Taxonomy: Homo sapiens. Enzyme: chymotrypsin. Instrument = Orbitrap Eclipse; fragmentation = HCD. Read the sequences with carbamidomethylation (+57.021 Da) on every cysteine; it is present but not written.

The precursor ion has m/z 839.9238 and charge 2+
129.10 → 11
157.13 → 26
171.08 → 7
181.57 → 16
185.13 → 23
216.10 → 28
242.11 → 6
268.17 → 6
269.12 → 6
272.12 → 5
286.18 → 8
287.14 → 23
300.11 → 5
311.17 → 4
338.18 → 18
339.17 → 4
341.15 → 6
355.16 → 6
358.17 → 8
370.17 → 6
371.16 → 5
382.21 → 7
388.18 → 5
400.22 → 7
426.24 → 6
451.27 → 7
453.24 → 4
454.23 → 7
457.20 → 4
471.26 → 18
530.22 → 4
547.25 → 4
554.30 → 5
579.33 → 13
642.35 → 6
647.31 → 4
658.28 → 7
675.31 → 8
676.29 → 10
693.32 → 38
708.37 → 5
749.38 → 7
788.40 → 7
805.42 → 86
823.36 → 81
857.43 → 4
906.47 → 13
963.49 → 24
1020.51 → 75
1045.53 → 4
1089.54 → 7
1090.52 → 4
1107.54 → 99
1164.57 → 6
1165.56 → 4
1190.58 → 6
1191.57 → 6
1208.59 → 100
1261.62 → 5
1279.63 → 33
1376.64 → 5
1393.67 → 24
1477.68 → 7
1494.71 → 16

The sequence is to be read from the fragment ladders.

The neutral mass calculated from the precursor m/z 839.9238 and charge 2+ is 1677.833 Da.

Reading the y ions from the C-terminus, with water plus a proton (19.018) as the start:
y2 338.18: +319.16 = a gap that may be R + Y (this step gives no order)
y3 451.27: +113.09 = L/I
y4 579.33: +128.06 = Q
y5 708.37: +129.04 = E
y6 805.42: +97.05 = P
y7 906.47: +101.05 = T
y8 963.49: +57.02 = G
y9 1020.51: +57.02 = G
y10 1107.54: +87.03 = S
y11 1208.59: +101.05 = T
y12 1279.63: +71.04 = A
y13 1393.67: +114.04 = N
y14 1494.71: +101.04 = T
Step from the final y ion to the whole peptide (MH+): 184.13 = a gap that may be A + L/I (this step gives no order)

In the b series, reading runs from the N-terminus and begins at a proton (1.007):
b2 185.13: +184.12 = a gap that may be A + L/I (this step gives no order)
b3 286.18: +101.05 = T
b4 400.22: +114.04 = N
b5 471.26: +71.04 = A

That gives (184.12 Da)TNATSGGTPEQL(319.16 Da); these steps do not settle the rest. Leu and Ile weigh the same, so both are written L.

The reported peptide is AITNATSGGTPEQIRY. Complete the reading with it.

AI weighs 184.121, for the gap of 184.12.
RY weighs 319.164, for the gap of 319.16.
Total: 1677.832 Da calculated, 1677.833 Da from the precursor.

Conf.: 0.99
Marked peaks:
| m/z | ion |
|---|---|
| 157.13 | a2 |
| 185.13 | b2 |
| 216.10 | int. TN |
| 268.17 | b3-H2O |
| 269.12 | int. TNA-H2O |
| 286.18 | b3 |
| 287.14 | int. TNA |
| 338.18 | y2 |
| 355.16 | int. PEQ |
| 382.21 | b4-H2O |
| 388.18 | int. TNAT |
| 400.22 | b4 |
| 451.27 | y3 |
| 453.24 | b5-H2O |
| 454.23 | b5-NH3 |
| 471.26 | b5 |
| 554.30 | b6-H2O |
| 579.33 | y4 |
| 708.37 | y5 |
| 788.40 | y6-NH3 |
| 805.42 | y6 |
| 906.47 | y7 |
| 963.49 | y8 |
| 1020.51 | y9 |
| 1089.54 | y10-H2O |
| 1090.52 | y10-NH3 |
| 1107.54 | y10 |
| 1190.58 | y11-H2O |
| 1191.57 | y11-NH3 |
| 1208.59 | y11 |
| 1261.62 | y12-H2O |
| 1279.63 | y12 |
| 1376.64 | y13-NH3 |
| 1393.67 | y13 |
| 1477.68 | y14-NH3 |
| 1494.71 | y14 |